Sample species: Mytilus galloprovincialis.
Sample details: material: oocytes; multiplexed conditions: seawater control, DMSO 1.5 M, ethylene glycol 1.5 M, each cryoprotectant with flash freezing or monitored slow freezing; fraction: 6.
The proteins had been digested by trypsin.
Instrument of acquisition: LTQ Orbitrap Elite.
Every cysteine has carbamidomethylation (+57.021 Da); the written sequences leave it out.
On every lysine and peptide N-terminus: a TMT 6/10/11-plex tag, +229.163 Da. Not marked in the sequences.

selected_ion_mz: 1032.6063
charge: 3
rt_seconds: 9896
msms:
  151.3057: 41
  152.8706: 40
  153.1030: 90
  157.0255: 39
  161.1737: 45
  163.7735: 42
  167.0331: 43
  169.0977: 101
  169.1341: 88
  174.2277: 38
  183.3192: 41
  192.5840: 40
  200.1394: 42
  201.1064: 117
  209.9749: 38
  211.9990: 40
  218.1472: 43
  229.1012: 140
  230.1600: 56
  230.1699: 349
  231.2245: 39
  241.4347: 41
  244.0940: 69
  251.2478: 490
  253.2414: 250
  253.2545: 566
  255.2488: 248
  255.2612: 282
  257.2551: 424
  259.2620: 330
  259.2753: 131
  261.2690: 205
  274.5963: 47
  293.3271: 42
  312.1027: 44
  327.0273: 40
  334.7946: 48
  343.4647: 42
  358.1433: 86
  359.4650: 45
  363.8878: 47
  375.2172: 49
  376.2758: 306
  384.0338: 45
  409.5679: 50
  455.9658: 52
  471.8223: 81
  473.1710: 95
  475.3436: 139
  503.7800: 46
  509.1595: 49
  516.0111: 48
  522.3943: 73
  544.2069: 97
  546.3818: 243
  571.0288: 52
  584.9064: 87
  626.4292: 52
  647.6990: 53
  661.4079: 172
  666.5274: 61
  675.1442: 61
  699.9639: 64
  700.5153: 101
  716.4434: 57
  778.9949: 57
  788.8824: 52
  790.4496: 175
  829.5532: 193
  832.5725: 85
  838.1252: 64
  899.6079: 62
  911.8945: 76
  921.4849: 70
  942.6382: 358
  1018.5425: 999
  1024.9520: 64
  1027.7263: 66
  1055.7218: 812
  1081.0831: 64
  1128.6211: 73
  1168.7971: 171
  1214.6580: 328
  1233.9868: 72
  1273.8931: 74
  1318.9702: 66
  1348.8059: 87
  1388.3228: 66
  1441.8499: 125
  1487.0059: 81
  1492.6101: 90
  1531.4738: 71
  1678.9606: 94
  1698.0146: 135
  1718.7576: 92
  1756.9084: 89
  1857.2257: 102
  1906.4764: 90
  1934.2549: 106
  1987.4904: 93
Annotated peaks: 1018.54 (y7) | 1055.72 (b5) | 942.64 (b4) | 230.17 (cleaved tag) | 1214.66 (y9) | 376.28 (y1) | 546.38 (y3) | 829.55 (b3) | 790.45 (y5) | 661.41 (y4) | 1168.80 (b6) | 475.34 (y2) | 1698.01 (b12) | 700.52 (b2) | 544.21 (internal-PMEDA) | 473.17 (internal-PMED) | 584.91 (b6^2) | 358.14 (internal-PME) | 471.82 (b4^2) | 921.48 (y6) | 244.09 (internal-GGE) | 1027.73 (a5) | 626.43 (b7-H2O^2)
Match: IKELIITAGGENIAPVPMEDAVK
Match confidence: firm, 99%
Molecular formula: C131[13C]12H242N29[15N]3O40S | Monoisotopic mass: 3094.7920 Da | Precursor mass error: +1.6 ppm | Matched intensity: 42% | Protein match: long-chain-fatty-acid--CoA ligase (MGAL_10B048638, A0A8B6BSQ7)